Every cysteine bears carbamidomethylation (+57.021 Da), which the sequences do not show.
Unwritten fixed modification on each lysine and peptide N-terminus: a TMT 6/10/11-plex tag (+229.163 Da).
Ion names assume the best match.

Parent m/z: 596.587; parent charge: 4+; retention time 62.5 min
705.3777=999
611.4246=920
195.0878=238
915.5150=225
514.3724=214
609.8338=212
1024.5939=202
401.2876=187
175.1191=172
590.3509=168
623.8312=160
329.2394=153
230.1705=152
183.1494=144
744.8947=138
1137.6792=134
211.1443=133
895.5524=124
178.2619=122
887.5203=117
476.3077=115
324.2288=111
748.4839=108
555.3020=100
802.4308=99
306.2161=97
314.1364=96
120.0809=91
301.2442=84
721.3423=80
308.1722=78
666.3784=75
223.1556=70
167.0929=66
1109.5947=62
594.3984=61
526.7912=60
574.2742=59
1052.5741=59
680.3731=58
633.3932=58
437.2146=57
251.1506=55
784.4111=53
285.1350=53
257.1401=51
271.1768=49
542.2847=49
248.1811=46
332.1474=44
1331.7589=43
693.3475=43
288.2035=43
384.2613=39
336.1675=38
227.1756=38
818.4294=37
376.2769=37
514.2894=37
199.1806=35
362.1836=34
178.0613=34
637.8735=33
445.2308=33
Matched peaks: 120.0809: F immonium, 167.0929: internal HG-CO, 175.1191: y1, 183.1494: internal PI-CO, 195.0878: internal HG, 199.1806: internal LL-CO, 211.1443: internal PI, 223.1556: internal IH-CO, 227.1756: internal LL, 230.1705: whole tag, 251.1506: internal IH, 257.1401: internal FH-CO, 271.1768: y2-NH3, 285.1350: internal FH, 288.2035: y2, 301.2442: a1, 306.2161: y5++, 308.1722: internal IHG, 324.2288: internal PLL, 329.2394: b1, 332.1474: internal HGH, 384.2613: y3-NH3, 401.2876: y3, 437.2146: internal GHIE, 445.2308: internal IHGH, 476.3077: b2, 514.3724: y4, 526.7912: b7++, 542.2847: internal PIHGH, 555.3020: b8++, 590.3509: b3, 594.3984: y5-NH3, 611.4246: y5, 623.8312: b9++, 637.8735: y10++, 666.3784: y11++, 680.3731: b10++, 705.3777: b4, 744.8947: b11++, 748.4839: y6, 802.4308: b5, 818.4294: b12++, 887.5203: a6, 895.5524: y7, 915.5150: b6, 1024.5939: y8, 1052.5741: b7, 1109.5947: b8, 1137.6792: y9, 1331.7589: y11
Proposed peptide: VFNDPIHGHIEFHPLLIR, probability 0.99
Modifications: only the fixed ones
Share of listed intensity explained: 87%
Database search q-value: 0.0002
Order not fixed by the main ion series: none

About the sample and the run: Species of origin: Cricetulus griseus. Conditions of this sample: tmt channels: CHO-K1-IgG cells, CHL-YN-IgG cells, lung tissue (triplicates); fraction: 12. Digest: trypsin. The instrument in this experiment was Orbitrap Fusion Lumos; ions were fragmented by HCD.